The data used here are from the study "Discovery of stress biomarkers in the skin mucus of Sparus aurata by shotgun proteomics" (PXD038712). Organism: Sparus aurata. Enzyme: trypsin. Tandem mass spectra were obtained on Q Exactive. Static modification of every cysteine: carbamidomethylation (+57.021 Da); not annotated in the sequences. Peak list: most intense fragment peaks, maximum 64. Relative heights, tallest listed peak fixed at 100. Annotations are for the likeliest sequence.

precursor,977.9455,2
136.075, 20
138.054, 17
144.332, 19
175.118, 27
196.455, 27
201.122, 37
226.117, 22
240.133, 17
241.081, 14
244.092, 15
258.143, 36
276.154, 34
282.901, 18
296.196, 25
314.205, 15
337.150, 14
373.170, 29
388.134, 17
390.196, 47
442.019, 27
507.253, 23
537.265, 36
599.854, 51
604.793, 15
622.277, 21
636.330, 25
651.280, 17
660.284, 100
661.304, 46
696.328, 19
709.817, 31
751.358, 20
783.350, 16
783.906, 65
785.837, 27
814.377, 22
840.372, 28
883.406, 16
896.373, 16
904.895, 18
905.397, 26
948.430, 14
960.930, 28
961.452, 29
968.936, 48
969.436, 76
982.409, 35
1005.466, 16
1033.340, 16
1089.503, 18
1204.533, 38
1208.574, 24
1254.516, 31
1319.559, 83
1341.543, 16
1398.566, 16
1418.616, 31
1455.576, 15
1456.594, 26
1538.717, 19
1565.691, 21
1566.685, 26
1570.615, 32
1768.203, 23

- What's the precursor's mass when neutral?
  Evaluating 2 × (m/z − 1.00728) gives 1953.876 Da.

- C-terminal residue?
  K (lysine).

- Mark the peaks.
    276.154 y2 +EK
  390.196 y3 +N
  537.265 y4 +F
  636.330 y5 +V
  751.358 y6 +D
  814.377 b6
  961.452 b7 +F
  1089.503 b8 +Q
  1204.533 b9 +D
  1319.559 b10 +D
  660.284 b10++
  1418.616 b11 +V
  709.817 b11++
  1565.691 b12 +F
  783.350 b12++
  840.372 b13++ +N
  904.895 b14++ +E
  258.143 y2-H2O
  373.170 y3-NH3
  651.280 b10-H2O++
  896.373 b14-NH3++
  201.122 a2
  968.936 precursor-H2O++
  969.436 precursor-NH3++
  244.092 internal-QD
  136.075 immonium Y
  905.397 b14++ iso1
  1566.685 b12 iso1

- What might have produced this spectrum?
  EVYREHFQDDVFNEK [near certain]

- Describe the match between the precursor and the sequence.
  The deviation from the calculated m/z of 977.9501 is -4.7 ppm.

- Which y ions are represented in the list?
  y2, y3, y4, y5 and y6.

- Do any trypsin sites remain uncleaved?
  After R4; 1 in total.

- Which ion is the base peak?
  The ion b10++ accounts for m/z 660.284: the first 10 residues (EVYREHFQDD), charge 2+.